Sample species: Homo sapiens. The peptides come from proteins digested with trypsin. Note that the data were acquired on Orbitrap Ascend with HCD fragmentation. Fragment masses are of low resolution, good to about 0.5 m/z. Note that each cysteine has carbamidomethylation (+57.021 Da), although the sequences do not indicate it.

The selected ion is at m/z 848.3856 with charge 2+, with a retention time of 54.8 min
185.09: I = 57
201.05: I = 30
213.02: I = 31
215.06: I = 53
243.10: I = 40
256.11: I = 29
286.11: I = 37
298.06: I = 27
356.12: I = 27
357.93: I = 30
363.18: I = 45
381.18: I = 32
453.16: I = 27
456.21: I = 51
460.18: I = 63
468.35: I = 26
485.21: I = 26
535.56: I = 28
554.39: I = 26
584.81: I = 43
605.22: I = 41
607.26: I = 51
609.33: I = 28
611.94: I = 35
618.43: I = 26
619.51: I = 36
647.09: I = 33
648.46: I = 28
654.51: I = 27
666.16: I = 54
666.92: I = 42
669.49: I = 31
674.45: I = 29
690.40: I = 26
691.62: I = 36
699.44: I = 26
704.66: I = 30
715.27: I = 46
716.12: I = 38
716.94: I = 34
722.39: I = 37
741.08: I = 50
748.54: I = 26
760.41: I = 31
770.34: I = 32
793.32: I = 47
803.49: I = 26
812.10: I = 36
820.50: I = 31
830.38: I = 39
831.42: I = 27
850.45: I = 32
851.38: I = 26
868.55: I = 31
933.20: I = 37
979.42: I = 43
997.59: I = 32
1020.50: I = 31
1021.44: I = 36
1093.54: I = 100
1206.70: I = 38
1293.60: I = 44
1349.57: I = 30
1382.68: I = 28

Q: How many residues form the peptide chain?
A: A total of 13 residues.

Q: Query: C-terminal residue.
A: Arginine, symbol R.

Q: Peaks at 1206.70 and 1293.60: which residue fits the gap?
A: A residue mass of 87.03, that of serine (S), matches the observed gap of 86.90.

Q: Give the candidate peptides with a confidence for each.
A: ELCSLNQEDFFQR(+10)
How sure: 99%
Also possible: none

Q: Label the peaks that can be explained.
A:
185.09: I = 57 y1
201.05: I = 30 unknown
213.02: I = 31 unknown
215.06: I = 53 a2
243.10: I = 40 b2
256.11: I = 29 unknown
286.11: I = 37 unknown
298.06: I = 27 unknown
356.12: I = 27 unknown
357.93: I = 30 unknown
363.18: I = 45 unknown
381.18: I = 32 unknown
453.16: I = 27 unknown
456.21: I = 51 unknown
460.18: I = 63 y3
468.35: I = 26 unknown
485.21: I = 26 unknown
535.56: I = 28 unknown
554.39: I = 26 unknown
584.81: I = 43 unknown
605.22: I = 41 unknown
607.26: I = 51 y4
609.33: I = 28 unknown
611.94: I = 35 unknown
618.43: I = 26 unknown
619.51: I = 36 unknown
647.09: I = 33 unknown
648.46: I = 28 unknown
654.51: I = 27 unknown
666.16: I = 54 unknown
666.92: I = 42 unknown
669.49: I = 31 unknown
674.45: I = 29 unknown
690.40: I = 26 unknown
691.62: I = 36 unknown
699.44: I = 26 unknown
704.66: I = 30 unknown
715.27: I = 46 unknown
716.12: I = 38 unknown
716.94: I = 34 unknown
722.39: I = 37 y5
741.08: I = 50 unknown
748.54: I = 26 unknown
760.41: I = 31 unknown
770.34: I = 32 unknown
793.32: I = 47 unknown
803.49: I = 26 unknown
812.10: I = 36 unknown
820.50: I = 31 unknown
830.38: I = 39 unknown
831.42: I = 27 unknown
850.45: I = 32 unknown
851.38: I = 26 y6
868.55: I = 31 unknown
933.20: I = 37 unknown
979.42: I = 43 y7
997.59: I = 32 unknown
1020.50: I = 31 unknown
1021.44: I = 36 unknown
1093.54: I = 100 y8
1206.70: I = 38 y9
1293.60: I = 44 y10
1349.57: I = 30 unknown
1382.68: I = 28 unknown

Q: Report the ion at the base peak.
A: The ion at m/z 1093.54 is y8, corresponding to the last 8 residues (NQEDFFQR), charge 1+.

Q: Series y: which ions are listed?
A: y1, y3, y4, y5, y6, y7, y8, y9 and y10.